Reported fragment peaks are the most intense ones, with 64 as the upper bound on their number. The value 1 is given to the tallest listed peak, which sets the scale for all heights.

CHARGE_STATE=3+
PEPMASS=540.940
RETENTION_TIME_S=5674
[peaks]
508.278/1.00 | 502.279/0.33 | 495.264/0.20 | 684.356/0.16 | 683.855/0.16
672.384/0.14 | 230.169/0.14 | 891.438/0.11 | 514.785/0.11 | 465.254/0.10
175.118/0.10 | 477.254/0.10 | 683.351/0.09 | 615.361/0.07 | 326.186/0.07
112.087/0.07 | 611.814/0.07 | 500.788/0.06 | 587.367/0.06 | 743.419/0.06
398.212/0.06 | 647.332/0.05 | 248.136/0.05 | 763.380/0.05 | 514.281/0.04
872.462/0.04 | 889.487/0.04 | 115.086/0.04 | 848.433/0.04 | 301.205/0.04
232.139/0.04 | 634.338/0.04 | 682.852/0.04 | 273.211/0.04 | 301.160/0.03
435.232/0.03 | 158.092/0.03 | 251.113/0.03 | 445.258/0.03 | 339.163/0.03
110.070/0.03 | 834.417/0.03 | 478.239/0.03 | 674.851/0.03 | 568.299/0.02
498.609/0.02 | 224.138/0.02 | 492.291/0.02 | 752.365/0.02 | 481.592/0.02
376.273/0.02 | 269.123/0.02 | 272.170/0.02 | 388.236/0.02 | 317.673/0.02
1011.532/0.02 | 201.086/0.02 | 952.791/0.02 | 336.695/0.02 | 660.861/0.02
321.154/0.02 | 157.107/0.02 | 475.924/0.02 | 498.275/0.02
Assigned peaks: 175.118 y1 +R, 232.139 y2 +G, 301.205 b1 +(tmt)-A, 388.236 b2 +S, 445.258 b3 +G, 502.279 b4 +G, 615.361 b5 +I, 672.384 b6 +G, 743.419 b7 +A, 872.462 b8 +E, 514.785 b9(2+) +R, 157.107 y1-H2O, 158.092 y1-NH3, 301.160 y3-H3PO4, 398.212 y4-H3PO4, 495.264 y5-H3PO4, 248.136 y5-H3PO4(2+), 326.186 y6-H3PO4(2+), 568.299 y12-H3PO4(2+), 611.814 y13-H3PO4(2+), 1011.532 b9-NH3, 674.851 b13-H3PO4(2+), 273.211 a1, 587.367 a5, 508.278 precursor-H3PO4(3+), 201.086 AE internal, 112.087 R-NH3 immonium, 230.169 whole tag
Shortlist:
#1 (tmt)-ASGGIGAERPPS(ph)GR (prob. 0.99)
Taxon: Chlamydomonas reinhardtii
Neutral mass: 1619.798 Da
Stretches of unproven order: P10-S12

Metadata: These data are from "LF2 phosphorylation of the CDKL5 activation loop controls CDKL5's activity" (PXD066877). Organism of origin: Chlamydomonas reinhardtii. The sample: method: TMT 6-plex, Q Exactive Plus. Proteolysis: trypsin. Fragmentation by HCD.